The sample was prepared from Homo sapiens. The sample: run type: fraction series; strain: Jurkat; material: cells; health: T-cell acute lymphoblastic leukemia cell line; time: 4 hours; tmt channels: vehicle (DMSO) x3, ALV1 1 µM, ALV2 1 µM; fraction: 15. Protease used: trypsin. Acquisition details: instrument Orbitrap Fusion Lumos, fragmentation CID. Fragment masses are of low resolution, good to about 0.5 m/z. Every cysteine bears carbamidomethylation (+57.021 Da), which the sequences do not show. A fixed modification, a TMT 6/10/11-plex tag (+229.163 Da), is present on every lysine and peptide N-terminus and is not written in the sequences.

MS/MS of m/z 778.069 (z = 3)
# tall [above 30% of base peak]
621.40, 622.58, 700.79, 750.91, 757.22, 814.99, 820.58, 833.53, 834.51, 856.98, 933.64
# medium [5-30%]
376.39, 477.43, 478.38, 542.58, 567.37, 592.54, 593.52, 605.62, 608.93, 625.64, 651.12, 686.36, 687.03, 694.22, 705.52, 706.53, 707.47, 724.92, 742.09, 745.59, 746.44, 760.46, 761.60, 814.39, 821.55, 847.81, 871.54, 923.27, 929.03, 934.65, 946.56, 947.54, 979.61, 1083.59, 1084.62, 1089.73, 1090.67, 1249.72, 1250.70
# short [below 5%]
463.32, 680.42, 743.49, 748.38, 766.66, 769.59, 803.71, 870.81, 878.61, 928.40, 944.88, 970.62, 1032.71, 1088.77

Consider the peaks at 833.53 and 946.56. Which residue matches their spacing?
Between the peaks lies a gap of 113.03, matching leucine or isoleucine (L/I), for which the residue mass is 113.08.

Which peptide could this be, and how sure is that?
EFDPDIHCGVIDLDTK
Conf.: secure, 99%

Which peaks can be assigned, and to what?
ion	m/z
y1 +K	376.39
y2 +T	477.43
y3 +D	592.54
y4 +L	705.52
y5 +D	820.58
y6 +I	933.64
y7 +V	1032.71
y8 +G	1089.73
y9 +C	1249.72
y9 2+	625.64
y10 2+ +H	694.22
y11 2+ +I	750.91
b3 +EFD	621.40
b5 +PD	833.53
b6 +I	946.56
b7 +H	1083.59
b7 2+	542.58
b9 2+ +CG	651.12
b10 2+ +V	700.79
b11 2+ +I	757.22
b12 2+ +D	814.39
y3 isotope	593.52
y4 isotope	706.53
y5 isotope	821.55
b5 isotope	834.51
y6 isotope	934.65
b6 isotope	947.54
y8 isotope	1090.67

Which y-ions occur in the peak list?
y1, y2, y3, y4, y5, y6, y7, y8, y9, y10 and y11.

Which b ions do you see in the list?
b3, b5, b6, b7, b9, b10, b11 and b12.

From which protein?
Ataxin-7 (ATXN7, O15265), residues 340 to 355.